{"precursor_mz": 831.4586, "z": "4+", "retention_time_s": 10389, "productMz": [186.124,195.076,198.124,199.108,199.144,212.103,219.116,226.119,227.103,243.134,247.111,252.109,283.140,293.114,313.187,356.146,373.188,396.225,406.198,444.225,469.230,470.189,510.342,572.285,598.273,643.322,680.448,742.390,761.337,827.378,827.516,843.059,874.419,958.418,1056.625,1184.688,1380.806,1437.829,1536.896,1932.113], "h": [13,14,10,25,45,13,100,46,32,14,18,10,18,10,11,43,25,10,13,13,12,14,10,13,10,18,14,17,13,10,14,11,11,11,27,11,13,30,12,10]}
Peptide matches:
- M[+15.9949]VPQFAQAVFAGKPGQIVGPVQTQFGLHIIK	good, 90%
Error: -0.2 ppm
Explained intensity: 47%
Protein match: Peptidyl-prolyl cis-trans isomerase, PpiC-type (CT0203, Q8KFW7)
Fragment matches: a2 (219.116); b2 (247.111); internal PGQ (283.140); internal PQF (373.188); internal PGQI (396.225); internal PQFA (444.225); y4 (510.342); internal PQFAQ (572.285); internal PQFAQA (643.322); y6 (680.448); y7 (827.516); y9 (1056.625); y10 (1184.688); y12 (1380.806); y13 (1437.829); y14 (1536.896); y18 (1932.113)

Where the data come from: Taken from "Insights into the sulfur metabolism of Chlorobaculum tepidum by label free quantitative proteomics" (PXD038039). organism=Chlorobaculum tepidum TLS. Sample conditions: material: whole cell lysate; time: 40 hours post incubation. The enzyme used for digestion was trypsin. The technique used to fragment the peptides was HCD.